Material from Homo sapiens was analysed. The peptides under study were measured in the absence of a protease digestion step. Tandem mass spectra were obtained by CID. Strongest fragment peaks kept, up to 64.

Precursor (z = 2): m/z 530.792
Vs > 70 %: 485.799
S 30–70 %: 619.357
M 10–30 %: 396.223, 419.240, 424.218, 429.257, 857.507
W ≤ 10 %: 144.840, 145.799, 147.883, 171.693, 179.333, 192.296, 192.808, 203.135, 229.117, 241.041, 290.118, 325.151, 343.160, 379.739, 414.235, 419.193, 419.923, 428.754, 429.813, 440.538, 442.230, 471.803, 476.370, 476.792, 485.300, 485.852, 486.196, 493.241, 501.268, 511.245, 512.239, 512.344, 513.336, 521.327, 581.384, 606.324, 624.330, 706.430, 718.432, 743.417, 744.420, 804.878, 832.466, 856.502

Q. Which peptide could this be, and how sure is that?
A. EVNVSLPRF
Reliability: firm, 99%
Alternatives: none found

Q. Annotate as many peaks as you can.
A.
y5 619.357
y3 419.240
b4-H2O 424.218
b4 442.230
y7 832.466
b3-H2O 325.151
b6-H2O 624.330
b3 343.160
a4 414.235
b5-NH3 512.239
b2 229.117